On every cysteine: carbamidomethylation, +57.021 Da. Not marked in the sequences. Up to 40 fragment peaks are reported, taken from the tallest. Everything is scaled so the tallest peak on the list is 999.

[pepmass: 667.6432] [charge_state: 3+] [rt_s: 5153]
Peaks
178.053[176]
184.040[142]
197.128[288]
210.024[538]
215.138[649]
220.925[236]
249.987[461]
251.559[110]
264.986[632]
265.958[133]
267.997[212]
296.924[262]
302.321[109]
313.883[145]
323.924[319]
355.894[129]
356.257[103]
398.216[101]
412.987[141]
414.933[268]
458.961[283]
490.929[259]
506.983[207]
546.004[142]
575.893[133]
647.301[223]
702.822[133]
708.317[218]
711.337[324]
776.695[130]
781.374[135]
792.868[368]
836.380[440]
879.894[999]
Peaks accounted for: 711.337 [y11 2+], 792.868 [y12 2+ +Y], 836.380 [y13 2+ +S], 879.894 [y14 2+ +S], 708.317 [b6], 647.301 [b11 2+], 702.822 [y11-NH3 2+], 215.138 [a2]
Best hit: ELSSYQRVDQSCEMLR
Assignment confidence: probable
Monoisotopic mass: 1999.9092 Da | Mass error: -0.7 ppm | Explained intensity: 37% | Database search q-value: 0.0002 | Precursor neutral mass: 1999.908 Da

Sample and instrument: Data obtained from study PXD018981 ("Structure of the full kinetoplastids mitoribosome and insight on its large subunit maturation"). Organisms in this study: Leishmania tarentolae and Trypanosoma cruzi cruzi. Enzyme: trypsin. Mass spectrometer: Q Exactive.